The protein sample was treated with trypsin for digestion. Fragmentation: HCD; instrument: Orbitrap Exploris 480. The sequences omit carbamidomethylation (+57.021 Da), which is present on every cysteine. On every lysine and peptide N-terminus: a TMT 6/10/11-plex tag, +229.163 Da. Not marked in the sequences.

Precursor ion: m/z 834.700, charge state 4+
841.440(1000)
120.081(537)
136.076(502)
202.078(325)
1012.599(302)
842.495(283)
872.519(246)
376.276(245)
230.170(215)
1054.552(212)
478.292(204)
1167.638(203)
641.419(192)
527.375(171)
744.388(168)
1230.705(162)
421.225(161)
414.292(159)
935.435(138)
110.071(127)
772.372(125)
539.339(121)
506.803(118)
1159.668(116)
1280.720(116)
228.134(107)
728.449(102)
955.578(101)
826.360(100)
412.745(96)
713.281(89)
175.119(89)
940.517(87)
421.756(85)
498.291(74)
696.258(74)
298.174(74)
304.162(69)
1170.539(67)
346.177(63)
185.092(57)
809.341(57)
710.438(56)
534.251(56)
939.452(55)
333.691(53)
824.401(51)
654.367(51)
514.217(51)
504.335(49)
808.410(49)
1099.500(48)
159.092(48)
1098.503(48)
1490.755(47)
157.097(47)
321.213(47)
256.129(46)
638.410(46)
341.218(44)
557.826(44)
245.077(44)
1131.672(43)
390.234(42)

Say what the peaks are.
mz,ion
175.119,y1
304.162,y2
534.251,y4
744.388,y6
841.440,y7
421.225,y7++
940.517,y8
1054.552,y9
1167.638,y10
1280.720,y11
414.292,b2
527.375,b3
641.419,b4
728.449,b5
842.495,b6
955.578,b7
1012.599,b8
1159.668,b9
1230.705,b10
710.438,b5-H2O
1131.672,a9
157.097,internal PS-CO
185.092,internal PS
228.134,internal IN
256.129,internal APS
341.218,internal IIN
120.081,Imm-F
230.170,intact tag

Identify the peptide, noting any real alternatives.
AIINSNLGFAPSNNGENIILNVPPLTEER
Posterior probability: 99%

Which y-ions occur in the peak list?
y1, y2, y4, y6, y7, y8, y9, y10 and y11.

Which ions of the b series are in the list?
b2, b3, b4, b5, b6, b7, b8, b9 and b10.